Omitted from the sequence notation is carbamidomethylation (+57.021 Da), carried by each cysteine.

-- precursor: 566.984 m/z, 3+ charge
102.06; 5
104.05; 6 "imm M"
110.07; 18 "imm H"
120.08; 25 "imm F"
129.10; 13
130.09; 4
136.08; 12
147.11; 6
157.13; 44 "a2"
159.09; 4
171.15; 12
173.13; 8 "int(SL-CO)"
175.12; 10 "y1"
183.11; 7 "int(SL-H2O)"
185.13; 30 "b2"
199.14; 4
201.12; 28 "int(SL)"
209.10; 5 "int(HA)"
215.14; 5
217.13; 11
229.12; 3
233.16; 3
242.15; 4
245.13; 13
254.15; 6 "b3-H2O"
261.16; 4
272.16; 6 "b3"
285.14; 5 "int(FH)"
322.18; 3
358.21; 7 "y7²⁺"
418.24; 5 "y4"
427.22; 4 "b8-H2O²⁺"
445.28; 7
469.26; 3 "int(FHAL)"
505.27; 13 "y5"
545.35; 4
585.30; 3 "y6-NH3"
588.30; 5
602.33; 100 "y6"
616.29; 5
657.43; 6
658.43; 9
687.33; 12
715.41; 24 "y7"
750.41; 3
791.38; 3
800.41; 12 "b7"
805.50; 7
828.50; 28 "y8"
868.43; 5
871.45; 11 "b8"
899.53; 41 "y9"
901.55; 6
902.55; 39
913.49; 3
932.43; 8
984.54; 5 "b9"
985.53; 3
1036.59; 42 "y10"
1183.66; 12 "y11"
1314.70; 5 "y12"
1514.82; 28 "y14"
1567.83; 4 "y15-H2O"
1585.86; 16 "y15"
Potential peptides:
  LASLMFHALLPSSGVR (secure)
Modified residues: none | Cleavages seen: 13 of 15 | Species: Trypanosoma brucei | Observed mass: 1697.930 Da | Order taken from the database: S13-V15

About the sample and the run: Source organism: Trypanosoma brucei. Recorded for this sample: material: cells; time: bloodstream form. Peptides were generated by digestion with trypsin. Data were collected on Q Exactive. These are deconvoluted peaks, so an ion of higher charge, the precursor included, can appear at its 1+ m/z.